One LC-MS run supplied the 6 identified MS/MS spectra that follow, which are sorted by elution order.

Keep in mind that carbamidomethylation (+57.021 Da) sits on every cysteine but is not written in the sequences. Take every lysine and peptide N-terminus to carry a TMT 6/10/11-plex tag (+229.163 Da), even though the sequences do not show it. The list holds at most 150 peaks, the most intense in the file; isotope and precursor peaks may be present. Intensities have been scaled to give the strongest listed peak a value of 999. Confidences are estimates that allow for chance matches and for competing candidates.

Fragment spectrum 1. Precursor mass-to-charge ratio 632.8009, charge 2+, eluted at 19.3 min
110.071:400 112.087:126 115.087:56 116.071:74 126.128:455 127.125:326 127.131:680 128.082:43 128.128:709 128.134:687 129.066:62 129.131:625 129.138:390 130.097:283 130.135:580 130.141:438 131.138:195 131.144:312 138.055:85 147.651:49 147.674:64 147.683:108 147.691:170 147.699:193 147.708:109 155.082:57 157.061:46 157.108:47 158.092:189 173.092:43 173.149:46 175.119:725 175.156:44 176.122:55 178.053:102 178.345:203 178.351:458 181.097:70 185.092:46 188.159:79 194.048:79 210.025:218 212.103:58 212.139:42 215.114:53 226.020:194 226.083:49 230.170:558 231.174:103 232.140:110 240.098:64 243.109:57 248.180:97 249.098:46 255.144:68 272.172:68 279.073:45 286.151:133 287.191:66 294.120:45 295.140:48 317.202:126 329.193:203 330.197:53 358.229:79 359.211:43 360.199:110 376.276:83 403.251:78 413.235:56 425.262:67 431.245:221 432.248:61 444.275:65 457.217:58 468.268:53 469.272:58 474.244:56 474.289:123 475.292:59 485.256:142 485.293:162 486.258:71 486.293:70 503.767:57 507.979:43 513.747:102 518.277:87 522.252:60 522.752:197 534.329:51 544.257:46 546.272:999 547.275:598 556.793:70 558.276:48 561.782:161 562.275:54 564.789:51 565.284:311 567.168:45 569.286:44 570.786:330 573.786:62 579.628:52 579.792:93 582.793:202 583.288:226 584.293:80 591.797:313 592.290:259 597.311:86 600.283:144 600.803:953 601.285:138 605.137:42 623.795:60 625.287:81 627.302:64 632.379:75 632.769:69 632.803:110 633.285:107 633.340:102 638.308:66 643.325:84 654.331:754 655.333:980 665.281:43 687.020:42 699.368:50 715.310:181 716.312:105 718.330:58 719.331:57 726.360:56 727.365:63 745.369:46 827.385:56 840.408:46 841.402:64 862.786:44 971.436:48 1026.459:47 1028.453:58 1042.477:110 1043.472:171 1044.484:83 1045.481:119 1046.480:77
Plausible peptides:
1) SNDPM(ox)NQGR selected as M+1 (prob. 95%)
Stretches of unproven order: none
Ions assigned:
175.119 → y1
232.140 → y2
360.199 → y3
474.244 → y4
718.330 → y6
317.202 → b1
431.245 → b2
546.272 → b3
643.325 → b4
157.108 → y1-H2O
158.092 → y1-NH3
215.114 → y2-NH3
457.217 → y4-NH3
654.331 → y6-CH4SO
413.235 → b2-H2O
726.360 → b5-CH4SO
840.408 → b6-CH4SO
403.251 → a2
518.277 → a3
112.087 → immonium R-NH3
230.170 → tag ion
126.128 → tag reporter
127.125 → tag reporter
127.131 → tag reporter
128.128 → tag reporter
128.134 → tag reporter
129.131 → tag reporter
129.138 → tag reporter
130.135 → tag reporter
130.141 → tag reporter
131.138 → tag reporter
131.144 → tag reporter
176.122 → y1 isotope
231.174 → tag ion isotope
432.248 → b2 isotope
547.275 → b3 isotope
655.333 → y6-CH4SO isotope
719.331 → y6 isotope
727.365 → b5-CH4SO isotope

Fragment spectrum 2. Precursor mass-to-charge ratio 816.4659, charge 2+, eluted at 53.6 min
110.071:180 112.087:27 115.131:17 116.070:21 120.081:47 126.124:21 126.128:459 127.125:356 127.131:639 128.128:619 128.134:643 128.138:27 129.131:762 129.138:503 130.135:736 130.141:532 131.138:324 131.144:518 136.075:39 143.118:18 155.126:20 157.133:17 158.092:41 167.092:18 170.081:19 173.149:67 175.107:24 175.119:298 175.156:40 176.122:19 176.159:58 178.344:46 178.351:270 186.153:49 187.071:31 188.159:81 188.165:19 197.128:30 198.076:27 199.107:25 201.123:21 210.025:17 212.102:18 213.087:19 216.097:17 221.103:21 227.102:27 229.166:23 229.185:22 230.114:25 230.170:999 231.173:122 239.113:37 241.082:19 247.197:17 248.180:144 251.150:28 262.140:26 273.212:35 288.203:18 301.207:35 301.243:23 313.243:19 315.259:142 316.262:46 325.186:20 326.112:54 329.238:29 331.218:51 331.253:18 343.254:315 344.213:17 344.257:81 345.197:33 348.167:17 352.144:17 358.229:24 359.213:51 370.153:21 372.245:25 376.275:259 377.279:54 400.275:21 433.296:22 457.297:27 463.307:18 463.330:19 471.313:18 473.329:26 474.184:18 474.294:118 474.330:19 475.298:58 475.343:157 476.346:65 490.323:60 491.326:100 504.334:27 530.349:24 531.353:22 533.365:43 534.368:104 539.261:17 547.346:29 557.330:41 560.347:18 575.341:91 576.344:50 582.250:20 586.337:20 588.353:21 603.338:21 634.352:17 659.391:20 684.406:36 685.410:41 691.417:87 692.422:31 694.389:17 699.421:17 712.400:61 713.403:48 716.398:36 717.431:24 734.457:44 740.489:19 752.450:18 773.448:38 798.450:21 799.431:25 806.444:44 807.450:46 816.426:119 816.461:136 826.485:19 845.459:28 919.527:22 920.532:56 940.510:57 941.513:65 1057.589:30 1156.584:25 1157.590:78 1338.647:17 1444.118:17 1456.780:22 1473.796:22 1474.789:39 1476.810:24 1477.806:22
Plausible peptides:
1) LMTHLDTDVK selected as M+1 (prob. 99%)
Stretches of unproven order: T7-D8
Ions assigned:
376.275 → y1
475.343 → y2
691.417 → y4
806.444 → y5
919.527 → y6
343.254 → b1
474.294 → b2
575.341 → b3
712.400 → b4
940.510 → b6
1156.584 → b8
557.330 → b3-H2O
694.389 → b4-H2O
315.259 → a1
547.346 → a3
684.406 → a4
807.450 → prec-NH3 2+
352.144 → int(MTH-H2O)
370.153 → int(MTH)
110.071 → immonium H
230.170 → tag ion
126.124 → tag reporter
126.128 → tag reporter
127.125 → tag reporter
127.131 → tag reporter
128.128 → tag reporter
128.134 → tag reporter
128.138 → tag reporter
129.131 → tag reporter
129.138 → tag reporter
130.135 → tag reporter
130.141 → tag reporter
131.138 → tag reporter
131.144 → tag reporter
231.173 → tag ion isotope
316.262 → a1 isotope
344.257 → b1 isotope
377.279 → y1 isotope
475.298 → b2 isotope
476.346 → y2 isotope
576.344 → b3 isotope
685.410 → a4 isotope
692.422 → y4 isotope
713.403 → b4 isotope
920.532 → y6 isotope
941.513 → b6 isotope
1157.590 → b8 isotope

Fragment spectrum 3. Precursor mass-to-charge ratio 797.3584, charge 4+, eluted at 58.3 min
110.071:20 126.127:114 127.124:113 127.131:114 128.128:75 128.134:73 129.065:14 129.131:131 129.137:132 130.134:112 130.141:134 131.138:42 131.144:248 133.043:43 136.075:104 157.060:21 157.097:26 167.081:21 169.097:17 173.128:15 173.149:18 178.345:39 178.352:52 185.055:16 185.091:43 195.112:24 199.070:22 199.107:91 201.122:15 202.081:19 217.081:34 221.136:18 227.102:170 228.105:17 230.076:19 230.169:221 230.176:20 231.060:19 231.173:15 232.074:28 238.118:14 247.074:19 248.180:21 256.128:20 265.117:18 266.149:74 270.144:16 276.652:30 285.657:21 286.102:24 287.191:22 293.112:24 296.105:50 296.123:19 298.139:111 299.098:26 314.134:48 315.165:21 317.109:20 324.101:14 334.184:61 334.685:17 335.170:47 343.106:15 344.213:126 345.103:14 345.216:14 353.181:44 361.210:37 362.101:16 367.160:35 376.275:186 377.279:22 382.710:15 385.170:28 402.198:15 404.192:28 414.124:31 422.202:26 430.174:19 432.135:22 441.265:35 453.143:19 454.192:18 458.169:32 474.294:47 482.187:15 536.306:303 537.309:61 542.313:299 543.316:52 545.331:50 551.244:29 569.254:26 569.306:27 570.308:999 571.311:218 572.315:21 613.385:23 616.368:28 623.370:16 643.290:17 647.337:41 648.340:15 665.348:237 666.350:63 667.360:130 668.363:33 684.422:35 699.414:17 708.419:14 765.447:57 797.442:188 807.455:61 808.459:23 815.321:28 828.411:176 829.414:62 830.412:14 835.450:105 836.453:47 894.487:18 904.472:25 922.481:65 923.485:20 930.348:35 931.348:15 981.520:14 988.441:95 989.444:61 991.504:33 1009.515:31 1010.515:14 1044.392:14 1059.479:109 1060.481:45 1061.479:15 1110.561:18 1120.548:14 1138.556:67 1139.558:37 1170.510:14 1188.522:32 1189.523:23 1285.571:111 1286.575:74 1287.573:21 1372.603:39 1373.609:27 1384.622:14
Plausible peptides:
1) GGPEPPASSEMDDNSLSPEACYECK selected as M+1 (prob. 98%)
Stretches of unproven order: P6-A7, M11-D12, D13-L16
Ions assigned:
376.275 → y1
536.306 → y2
665.348 → y3
828.411 → y4
988.441 → y5
1059.479 → y6
1188.522 → y7
1285.571 → y8
643.290 → y8 2+
1372.603 → y9
287.191 → b1
344.213 → b2
441.265 → b3
570.308 → b4
667.360 → b5
835.450 → b7
922.481 → b8
1009.515 → b9
1138.556 → b10
1384.622 → b12
647.337 → y3-H2O
1170.510 → y7-H2O
904.472 → b8-H2O
991.504 → b9-H2O
1120.548 → b10-H2O
542.313 → a4
807.455 → a7
894.487 → a8
981.520 → a9
1110.561 → a10
157.097 → int(SP-CO)
167.081 → int(SP-H2O)
169.097 → int(PA)
173.128 → int(SL-CO)
185.091 → int(SP)
195.112 → int(PP)
199.070 → int(SE-H2O)
199.107 → int(PE-CO)
201.122 → int(SL)
202.081 → int(NS)
217.081 → int(SE)
227.102 → int(PE)
230.076 → int(DN)
231.060 → int(DD)
232.074 → int(AC)
238.118 → int(PAS-H2O)
247.074 → int(MD)
256.128 → int(PAS)
265.117 → int(YE-CO)
266.149 → int(PPA)
293.112 → int(YE)
296.105 → int(CY-CO)
296.123 → int(SPE-H2O)
298.139 → int(PEA)
299.098 → int(DNS-H2O)
314.134 → int(SPE)
315.165 → int(NSL)
317.109 → int(DNS)
324.101 → int(CY)
345.103 → int(DDN)
353.181 → int(PPAS)
362.101 → int(MDD)
385.170 → int(SPEA)
402.198 → int(NSLS)
432.135 → int(DDNS)
453.143 → int(CYE)
458.169 → int(PEAC)
569.254 → int(PPASSE)
133.043 → immonium C(cam)
136.075 → immonium Y
230.169 → tag ion
126.127 → tag reporter
127.124 → tag reporter
127.131 → tag reporter
128.128 → tag reporter
128.134 → tag reporter
129.131 → tag reporter
129.137 → tag reporter
130.134 → tag reporter
130.141 → tag reporter
131.138 → tag reporter
131.144 → tag reporter
228.105 → int(PE) isotope
231.173 → tag ion isotope
345.216 → b2 isotope
377.279 → y1 isotope
537.309 → y2 isotope
543.316 → a4 isotope
571.311 → b4 isotope
572.315 → b4 2nd isotope
648.340 → y3-H2O isotope
666.350 → y3 isotope
668.363 → b5 isotope
808.459 → a7 isotope
829.414 → y4 isotope
830.412 → y4 2nd isotope
836.453 → b7 isotope
923.485 → b8 isotope
989.444 → y5 isotope
1010.515 → b9 isotope
1060.481 → y6 isotope
1061.479 → y6 2nd isotope
1139.558 → b10 isotope
1189.523 → y7 isotope
1286.575 → y8 isotope
1287.573 → y8 2nd isotope
1373.609 → y9 isotope

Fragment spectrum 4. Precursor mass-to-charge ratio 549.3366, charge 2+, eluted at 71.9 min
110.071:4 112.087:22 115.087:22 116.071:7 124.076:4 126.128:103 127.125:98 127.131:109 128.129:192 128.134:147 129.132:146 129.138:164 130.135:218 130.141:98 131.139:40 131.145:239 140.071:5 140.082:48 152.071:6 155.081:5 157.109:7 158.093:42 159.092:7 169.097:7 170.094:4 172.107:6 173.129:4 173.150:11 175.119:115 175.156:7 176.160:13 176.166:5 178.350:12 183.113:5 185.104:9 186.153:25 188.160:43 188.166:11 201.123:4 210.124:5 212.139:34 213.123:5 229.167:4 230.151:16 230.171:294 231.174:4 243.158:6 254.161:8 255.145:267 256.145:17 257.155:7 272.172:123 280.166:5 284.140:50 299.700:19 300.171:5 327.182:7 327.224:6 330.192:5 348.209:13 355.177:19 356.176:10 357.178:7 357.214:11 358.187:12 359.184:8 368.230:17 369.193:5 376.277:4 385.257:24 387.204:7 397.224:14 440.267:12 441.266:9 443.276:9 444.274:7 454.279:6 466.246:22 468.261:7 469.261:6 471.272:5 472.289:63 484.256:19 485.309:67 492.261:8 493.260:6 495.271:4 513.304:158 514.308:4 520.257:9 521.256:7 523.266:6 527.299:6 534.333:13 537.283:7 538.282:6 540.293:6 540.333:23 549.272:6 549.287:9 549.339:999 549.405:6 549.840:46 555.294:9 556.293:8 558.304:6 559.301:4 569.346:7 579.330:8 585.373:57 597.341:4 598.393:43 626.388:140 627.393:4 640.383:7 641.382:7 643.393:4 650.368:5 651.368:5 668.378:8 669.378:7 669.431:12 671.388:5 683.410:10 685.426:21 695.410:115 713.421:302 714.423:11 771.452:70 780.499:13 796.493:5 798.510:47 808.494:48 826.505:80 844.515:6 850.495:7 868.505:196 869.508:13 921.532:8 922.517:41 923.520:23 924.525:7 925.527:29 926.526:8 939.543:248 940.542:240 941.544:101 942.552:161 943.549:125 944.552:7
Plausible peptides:
1) PWISLPR (prob. 99%)
Stretches of unproven order: none
Ions assigned:
175.119 → y1
272.172 → y2
385.257 → y3
472.289 → y4
585.373 → y5
771.452 → y6
327.224 → b1
513.304 → b2
626.388 → b3
713.421 → b4
826.505 → b5
157.109 → y1-H2O
158.093 → y1-NH3
254.161 → y2-H2O
255.145 → y2-NH3
368.230 → y3-NH3
454.279 → y4-H2O
695.410 → b4-H2O
808.494 → b5-H2O
485.309 → a2
598.393 → a3
685.426 → a4
798.510 → a5
540.333 → prec-H2O 2+
549.339 → prec 2+
173.129 → int(IS-CO)
183.113 → int(IS-H2O)
201.123 → int(IS)
300.171 → int(WI)
369.193 → int(WIS-H2O)
387.204 → int(WIS)
112.087 → immonium R-NH3
159.092 → immonium W
230.171 → tag ion
126.128 → tag reporter
127.125 → tag reporter
127.131 → tag reporter
128.129 → tag reporter
128.134 → tag reporter
129.132 → tag reporter
129.138 → tag reporter
130.135 → tag reporter
130.141 → tag reporter
131.139 → tag reporter
131.145 → tag reporter
231.174 → tag ion isotope
514.308 → b2 isotope
549.840 → prec 2+ isotope
627.393 → b3 isotope
714.423 → b4 isotope

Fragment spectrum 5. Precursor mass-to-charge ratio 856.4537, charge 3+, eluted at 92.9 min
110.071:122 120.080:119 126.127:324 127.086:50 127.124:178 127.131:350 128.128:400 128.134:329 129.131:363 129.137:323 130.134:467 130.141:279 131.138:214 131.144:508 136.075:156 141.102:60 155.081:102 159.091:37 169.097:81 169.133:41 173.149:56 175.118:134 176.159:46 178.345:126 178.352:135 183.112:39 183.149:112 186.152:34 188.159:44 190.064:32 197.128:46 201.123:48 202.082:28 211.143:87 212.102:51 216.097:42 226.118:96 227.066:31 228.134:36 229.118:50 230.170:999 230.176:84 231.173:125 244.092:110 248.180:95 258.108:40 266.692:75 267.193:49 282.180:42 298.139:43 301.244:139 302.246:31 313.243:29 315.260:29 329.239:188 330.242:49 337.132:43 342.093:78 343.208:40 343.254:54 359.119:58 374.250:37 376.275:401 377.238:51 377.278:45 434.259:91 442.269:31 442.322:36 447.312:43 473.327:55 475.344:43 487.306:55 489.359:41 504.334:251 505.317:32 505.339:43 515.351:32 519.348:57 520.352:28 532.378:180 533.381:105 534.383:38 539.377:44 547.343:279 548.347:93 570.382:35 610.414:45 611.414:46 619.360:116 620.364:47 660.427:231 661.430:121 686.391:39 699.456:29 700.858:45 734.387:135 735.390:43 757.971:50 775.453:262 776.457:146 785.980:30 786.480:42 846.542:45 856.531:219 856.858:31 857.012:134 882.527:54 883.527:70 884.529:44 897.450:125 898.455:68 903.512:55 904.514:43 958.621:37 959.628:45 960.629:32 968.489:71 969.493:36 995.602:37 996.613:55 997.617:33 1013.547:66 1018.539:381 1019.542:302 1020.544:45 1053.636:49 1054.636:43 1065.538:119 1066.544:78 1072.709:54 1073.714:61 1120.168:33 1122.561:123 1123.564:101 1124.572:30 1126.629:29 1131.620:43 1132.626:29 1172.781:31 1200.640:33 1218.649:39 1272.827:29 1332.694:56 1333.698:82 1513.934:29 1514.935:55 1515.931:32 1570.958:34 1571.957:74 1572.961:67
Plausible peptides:
1) FGLLDQDLSNIGPAYDN(deam)QK (prob. 95%)
Stretches of unproven order: none
Ions assigned:
376.275 → y1
504.334 → y2
619.360 → y3
734.387 → y4
897.450 → y5
968.489 → y6
1065.538 → y7
1122.561 → y8
377.238 → b1
434.259 → b2
547.343 → b3
660.427 → b4
775.453 → b5
903.512 → b6
1018.539 → b7
1131.620 → b8
1218.649 → b9
1332.694 → b10
487.306 → y2-NH3
1200.640 → b9-H2O
519.348 → a3
226.118 → int(GPA)
359.119 → int(DQD)
120.080 → immonium F
136.075 → immonium Y
230.170 → tag ion
126.127 → tag reporter
127.124 → tag reporter
127.131 → tag reporter
128.128 → tag reporter
128.134 → tag reporter
129.131 → tag reporter
129.137 → tag reporter
130.134 → tag reporter
130.141 → tag reporter
131.138 → tag reporter
131.144 → tag reporter
231.173 → tag ion isotope
377.278 → y1 isotope
505.339 → y2 isotope
520.352 → a3 isotope
548.347 → b3 isotope
620.364 → y3 isotope
661.430 → b4 isotope
735.390 → y4 isotope
776.457 → b5 isotope
898.455 → y5 isotope
904.514 → b6 isotope
969.493 → y6 isotope
1019.542 → b7 isotope
1020.544 → b7 2nd isotope
1066.544 → y7 isotope
1123.564 → y8 isotope
1124.572 → y8 2nd isotope
1132.626 → b8 isotope
1333.698 → b10 isotope

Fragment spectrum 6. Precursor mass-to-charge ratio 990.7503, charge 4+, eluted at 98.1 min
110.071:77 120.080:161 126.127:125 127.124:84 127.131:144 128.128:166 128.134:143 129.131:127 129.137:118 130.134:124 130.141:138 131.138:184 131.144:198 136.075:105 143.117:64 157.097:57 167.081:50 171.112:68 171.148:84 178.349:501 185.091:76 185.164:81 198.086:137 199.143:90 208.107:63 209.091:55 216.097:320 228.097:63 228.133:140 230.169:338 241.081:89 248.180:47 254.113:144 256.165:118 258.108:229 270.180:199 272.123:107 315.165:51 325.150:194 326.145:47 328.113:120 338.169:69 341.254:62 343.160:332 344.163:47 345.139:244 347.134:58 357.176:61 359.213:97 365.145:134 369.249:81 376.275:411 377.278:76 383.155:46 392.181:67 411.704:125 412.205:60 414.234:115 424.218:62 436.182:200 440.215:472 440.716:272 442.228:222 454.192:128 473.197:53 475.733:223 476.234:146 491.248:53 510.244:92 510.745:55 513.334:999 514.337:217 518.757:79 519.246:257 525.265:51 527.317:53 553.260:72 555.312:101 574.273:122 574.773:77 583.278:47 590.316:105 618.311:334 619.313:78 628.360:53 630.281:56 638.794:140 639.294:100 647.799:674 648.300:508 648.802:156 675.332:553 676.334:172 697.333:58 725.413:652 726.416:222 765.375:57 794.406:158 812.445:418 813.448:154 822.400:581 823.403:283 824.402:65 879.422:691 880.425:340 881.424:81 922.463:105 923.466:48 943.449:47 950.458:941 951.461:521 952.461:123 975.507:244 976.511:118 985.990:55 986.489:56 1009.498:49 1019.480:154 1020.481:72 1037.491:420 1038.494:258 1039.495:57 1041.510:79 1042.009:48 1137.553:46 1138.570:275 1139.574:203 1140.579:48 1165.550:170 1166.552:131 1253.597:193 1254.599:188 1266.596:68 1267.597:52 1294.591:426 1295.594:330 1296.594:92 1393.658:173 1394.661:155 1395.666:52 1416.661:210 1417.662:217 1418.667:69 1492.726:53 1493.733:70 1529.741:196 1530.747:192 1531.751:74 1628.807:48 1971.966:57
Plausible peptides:
1) ECVGFGASQEVVVGLVQPSSAVLYDYYSPDHK selected as M+1 (prob. 90%)
2) ECVGFGASQEVVVGLVQ(deam)PSSAVLYDYYSPDHK (prob. 10%)
Deamidation and a 13C precursor both add about 1 Da.
Stretches of unproven order: V13-Q17, P18-A21
Ions assigned (best match):
376.275 → y1
513.334 → y2
628.360 → y3
725.413 → y4
812.445 → y5
975.507 → y6
1138.570 → y7
1253.597 → y8
1416.661 → y9
1529.741 → y10
765.375 → y10 2+
1628.807 → y11
985.990 → y15 2+
359.213 → b1
519.246 → b2
618.311 → b3
675.332 → b4
822.400 → b5
879.422 → b6
950.458 → b7
1037.491 → b8
1165.550 → b9
1294.591 → b10
1393.658 → b11
1492.726 → b12
1041.510 → y16-NH3 2+
1019.480 → b8-H2O
491.248 → a2
590.316 → a3
794.406 → a5
922.463 → a7
1009.498 → a8
1137.553 → a9
1266.596 → a10
143.117 → int(GL-CO)
157.097 → int(VG)
167.081 → int(PS-H2O)
171.112 → int(GL)
171.148 → int(VV-CO)
185.091 → int(PS)
198.086 → int(SQ-H2O)
199.143 → int(VV)
216.097 → int(SQ)
228.133 → int(VQ)
254.113 → int(PSS-H2O)
256.165 → int(VVG)
258.108 → int(QE)
270.180 → int(VGL)
272.123 → int(PSS)
343.160 → int(PSSA)
345.139 → int(SQE)
357.176 → int(QEV)
369.249 → int(VVGL)
392.181 → int(LYD)
442.228 → int(PSSAV)
555.312 → int(PSSAVL)
110.071 → immonium H
120.080 → immonium F
136.075 → immonium Y
230.169 → tag ion
126.127 → tag reporter
127.124 → tag reporter
127.131 → tag reporter
128.128 → tag reporter
128.134 → tag reporter
129.131 → tag reporter
129.137 → tag reporter
130.134 → tag reporter
130.141 → tag reporter
131.138 → tag reporter
131.144 → tag reporter
344.163 → int(PSSA) isotope
377.278 → y1 isotope
514.337 → y2 isotope
619.313 → b3 isotope
676.334 → b4 isotope
726.416 → y4 isotope
813.448 → y5 isotope
823.403 → b5 isotope
824.402 → b5 2nd isotope
880.425 → b6 isotope
881.424 → b6 2nd isotope
923.466 → a7 isotope
951.461 → b7 isotope
952.461 → b7 2nd isotope
976.511 → y6 isotope
986.489 → y15 2+ isotope
1020.481 → b8-H2O isotope
1038.494 → b8 isotope
1039.495 → b8 2nd isotope
1042.009 → y16-NH3 2+ isotope
1139.574 → y7 isotope
1140.579 → y7 2nd isotope
1166.552 → b9 isotope
1254.599 → y8 isotope
1267.597 → a10 isotope
1295.594 → b10 isotope
1296.594 → b10 2nd isotope
1394.661 → b11 isotope
1395.666 → b11 2nd isotope
1417.662 → y9 isotope
1418.667 → y9 2nd isotope
1493.733 → b12 isotope
1530.747 → y10 isotope
1531.751 → y10 2nd isotope

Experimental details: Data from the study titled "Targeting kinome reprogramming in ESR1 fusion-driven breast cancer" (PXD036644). Species listed for the study: Homo sapiens and Mus musculus. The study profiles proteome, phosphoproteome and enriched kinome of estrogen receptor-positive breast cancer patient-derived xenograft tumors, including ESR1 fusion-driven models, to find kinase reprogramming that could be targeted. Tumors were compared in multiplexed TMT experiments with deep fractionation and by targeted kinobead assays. Experimental condition: material: patient-derived xenograft tumor; clinical group: ER-positive breast cancer; fraction: 05. The peptides result from digestion with trypsin. Spectra were recorded on LTQ Orbitrap using HCD fragmentation.